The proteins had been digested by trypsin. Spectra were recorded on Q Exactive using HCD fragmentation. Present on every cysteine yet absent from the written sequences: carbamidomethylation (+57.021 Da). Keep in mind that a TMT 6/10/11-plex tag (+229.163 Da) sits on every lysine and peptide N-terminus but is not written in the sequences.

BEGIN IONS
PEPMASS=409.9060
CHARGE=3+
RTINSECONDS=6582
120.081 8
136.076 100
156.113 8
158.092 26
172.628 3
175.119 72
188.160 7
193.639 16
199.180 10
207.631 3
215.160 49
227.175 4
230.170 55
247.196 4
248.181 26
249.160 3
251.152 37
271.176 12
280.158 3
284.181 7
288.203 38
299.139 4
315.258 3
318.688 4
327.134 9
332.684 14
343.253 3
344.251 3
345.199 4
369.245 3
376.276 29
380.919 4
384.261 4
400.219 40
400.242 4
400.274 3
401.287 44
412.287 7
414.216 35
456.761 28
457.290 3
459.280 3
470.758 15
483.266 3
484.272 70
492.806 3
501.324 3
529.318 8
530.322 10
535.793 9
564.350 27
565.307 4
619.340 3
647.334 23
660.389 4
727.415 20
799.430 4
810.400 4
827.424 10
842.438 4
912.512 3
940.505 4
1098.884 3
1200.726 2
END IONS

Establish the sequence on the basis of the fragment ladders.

Precursor record: m/z 409.9060 | charge 3+ | neutral mass 1226.696 Da.

y series, read from the C-terminus, beginning at water plus a proton (19.018):
y1 175.119: +156.101 = R
y2 288.203: +113.084 = L/I
y3 401.287: +113.084 = L/I
y4 564.350: +163.063 = Y
y5 727.415: +163.065 = Y
y6 842.438: +115.023 = D
Interval from the last y ion to the full peptide (MH+): 385.27 = R with the terminal +229.16

b-ion series, N-terminus onward, starting at 1.007 (a proton):
b ion 827.424: +826.417 = an unread stretch
b ion 940.505: +113.081 = L/I
Whole peptide (MH+, less water) minus the last b ion: 269.19 = tentatively L/I + R, order unknown

We match the spectrum to RDYYLIR, calculated mass 1226.697 Da. Telling L from I takes more than these masses.

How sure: almost certain, 99%
Annotation: y1 175.12, y2 288.20, y3 401.29, y4 564.35, y5 727.42, y6 842.44, b1 2+ 193.64, b2 2+ 251.15, b3 2+ 332.68, b4 827.42, b4 2+ 414.22, b5 940.51, b5 2+ 470.76, y1-NH3 158.09, y2-NH3 271.18, y3-NH3 384.26, b2-NH3 484.27, b3-NH3 647.33, b4-NH3 810.40, a4 799.43, a5 912.51, internal LI-CO 199.18, internal LI 227.18, internal YY-CO 299.14, internal YY 327.13, Y immonium 136.08, tag ion 230.17